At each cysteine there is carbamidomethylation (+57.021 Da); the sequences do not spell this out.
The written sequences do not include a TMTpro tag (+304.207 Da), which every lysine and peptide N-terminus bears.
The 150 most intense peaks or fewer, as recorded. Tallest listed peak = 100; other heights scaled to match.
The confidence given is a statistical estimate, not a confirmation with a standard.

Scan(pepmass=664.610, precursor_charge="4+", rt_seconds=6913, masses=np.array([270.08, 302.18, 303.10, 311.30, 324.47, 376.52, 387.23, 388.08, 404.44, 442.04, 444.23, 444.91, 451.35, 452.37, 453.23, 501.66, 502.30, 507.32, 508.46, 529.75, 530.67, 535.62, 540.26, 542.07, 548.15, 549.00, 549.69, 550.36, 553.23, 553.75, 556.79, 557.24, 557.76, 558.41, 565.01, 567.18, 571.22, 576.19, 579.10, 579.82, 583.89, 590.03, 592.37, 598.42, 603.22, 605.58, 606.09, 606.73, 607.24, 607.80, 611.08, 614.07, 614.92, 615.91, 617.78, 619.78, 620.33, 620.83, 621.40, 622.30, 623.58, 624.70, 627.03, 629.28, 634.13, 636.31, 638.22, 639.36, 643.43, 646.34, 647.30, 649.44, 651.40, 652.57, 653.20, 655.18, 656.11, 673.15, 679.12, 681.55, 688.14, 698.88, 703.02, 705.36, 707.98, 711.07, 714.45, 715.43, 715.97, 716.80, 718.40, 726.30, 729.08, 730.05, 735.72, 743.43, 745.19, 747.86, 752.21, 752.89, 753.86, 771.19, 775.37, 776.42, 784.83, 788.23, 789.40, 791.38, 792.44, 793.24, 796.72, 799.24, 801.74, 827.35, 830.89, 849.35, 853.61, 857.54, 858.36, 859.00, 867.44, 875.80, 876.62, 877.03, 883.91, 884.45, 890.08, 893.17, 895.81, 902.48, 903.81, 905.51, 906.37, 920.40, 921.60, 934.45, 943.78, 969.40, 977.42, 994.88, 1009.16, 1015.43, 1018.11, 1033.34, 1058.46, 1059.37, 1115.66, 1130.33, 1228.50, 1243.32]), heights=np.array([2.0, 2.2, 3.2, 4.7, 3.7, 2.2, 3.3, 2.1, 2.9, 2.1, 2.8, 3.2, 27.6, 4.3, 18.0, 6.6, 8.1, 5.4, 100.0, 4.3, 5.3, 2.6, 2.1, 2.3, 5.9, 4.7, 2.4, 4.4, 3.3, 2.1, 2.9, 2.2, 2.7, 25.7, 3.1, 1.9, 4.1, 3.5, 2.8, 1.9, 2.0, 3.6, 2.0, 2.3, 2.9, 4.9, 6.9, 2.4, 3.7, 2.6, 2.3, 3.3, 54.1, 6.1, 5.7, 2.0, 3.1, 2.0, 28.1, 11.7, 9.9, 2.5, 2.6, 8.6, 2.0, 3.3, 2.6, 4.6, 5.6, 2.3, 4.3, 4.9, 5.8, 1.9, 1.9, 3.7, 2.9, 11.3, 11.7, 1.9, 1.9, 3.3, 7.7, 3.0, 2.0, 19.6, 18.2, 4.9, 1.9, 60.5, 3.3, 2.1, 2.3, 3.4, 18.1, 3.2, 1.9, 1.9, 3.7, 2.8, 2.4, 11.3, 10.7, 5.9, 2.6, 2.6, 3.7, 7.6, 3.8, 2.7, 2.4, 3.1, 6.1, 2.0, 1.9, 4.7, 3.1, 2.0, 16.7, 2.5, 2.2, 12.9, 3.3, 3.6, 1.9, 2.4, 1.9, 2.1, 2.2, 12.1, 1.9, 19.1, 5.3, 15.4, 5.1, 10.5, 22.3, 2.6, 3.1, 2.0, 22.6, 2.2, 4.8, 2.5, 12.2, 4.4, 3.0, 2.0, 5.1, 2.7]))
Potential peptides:
1. VGDSQNPLLSDGDLSTMIGK	99%
PTMs: only the fixed ones | Elemental formula: C101[13C]14H193N25[15N]4O39S | Calculated mass: 2654.4082 Da | Matched intensity: 42% | Backbone bonds with an ion: 10 of 19 | Organism: Mus musculus | Residues whose order the peaks leave open: G2-Q5, P7-L8, S10-L14, T16-M17
Interpreted peaks: 404.44 -> b1 | 451.35 -> y1 | 452.37 -> y1 isotope | 453.23 -> b6++ | 508.46 -> y2 | 558.41 -> b3-H2O or b8++ | 614.92 -> b9++ | 621.40 -> y3 | 622.30 -> y3 isotope | 714.45 -> y11++ | 771.19 -> y12++ | 791.38 -> b5 | 792.44 -> b5 isotope | 853.61 -> y5 | 858.36 -> b14++ | 875.80 -> y14++ | 905.51 -> b6 | 906.37 -> b6 isotope | 943.78 -> b16-H2O++ | 1009.16 -> b17-H2O++ | 1115.66 -> b8

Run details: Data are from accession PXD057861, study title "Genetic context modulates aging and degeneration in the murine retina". Biological source: Mus musculus. Sample details: material: retina; mixed conditions: nine mouse strains at 4, 12 and 18 months, both sexes, plus pooled carrier channel. Enzyme: trypsin. Data were collected with CID fragmentation on Orbitrap Eclipse. Expect fragment mass errors of up to 0.5 m/z.